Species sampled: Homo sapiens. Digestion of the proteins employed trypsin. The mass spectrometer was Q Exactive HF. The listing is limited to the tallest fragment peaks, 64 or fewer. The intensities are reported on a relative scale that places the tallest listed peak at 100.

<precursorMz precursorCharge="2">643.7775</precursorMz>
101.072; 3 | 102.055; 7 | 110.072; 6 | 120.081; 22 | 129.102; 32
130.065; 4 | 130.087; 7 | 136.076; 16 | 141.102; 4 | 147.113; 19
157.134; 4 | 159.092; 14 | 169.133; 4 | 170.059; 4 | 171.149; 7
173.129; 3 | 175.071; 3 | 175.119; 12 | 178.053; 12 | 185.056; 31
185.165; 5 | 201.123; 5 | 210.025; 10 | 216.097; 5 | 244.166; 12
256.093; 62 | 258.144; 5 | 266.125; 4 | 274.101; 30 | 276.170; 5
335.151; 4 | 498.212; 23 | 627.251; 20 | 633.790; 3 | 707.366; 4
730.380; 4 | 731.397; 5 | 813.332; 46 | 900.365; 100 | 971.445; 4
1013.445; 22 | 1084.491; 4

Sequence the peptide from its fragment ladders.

Neutral mass 1285.540 Da (precursor m/z 643.7775, 2+).

The y series is read from the C-terminus and starts from water plus a proton (19.018):
y1 175.119: +156.101 = R
y2 335.151: +160.032 = C(+57.02)
y3 498.212: +163.061 = Y
y4 627.251: +129.039 = E
y5 813.332: +186.081 = W
y6 900.365: +87.033 = S
y7 1013.445: +113.080 = L/I
y8 1084.491: +71.046 = A
Last y ion to whole peptide (MH+): 202.06 = tentatively D + S, order unknown

Reading, N- to C-terminus: [gap 202.06]ALSWEYC(+57.02)R (unresolved stretches are given as masses). L is written for L/I.

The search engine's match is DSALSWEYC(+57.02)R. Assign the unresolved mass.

Gap 202.06 -> DS (202.059)
The peptide's calculated mass is 1285.540 Da.

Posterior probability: 99%
Labelled peaks: immonium E 102.055, immonium Y 136.076, immonium W 159.092, internal LS-CO 173.129, a2 175.071, y1 175.119, b2-H2O 185.056, internal LS 201.123, b3-H2O 256.093, b3 274.101, y2 335.151, y3 498.212, y4 627.251, y5 813.332, y6 900.365, y7 1013.445, y8 1084.491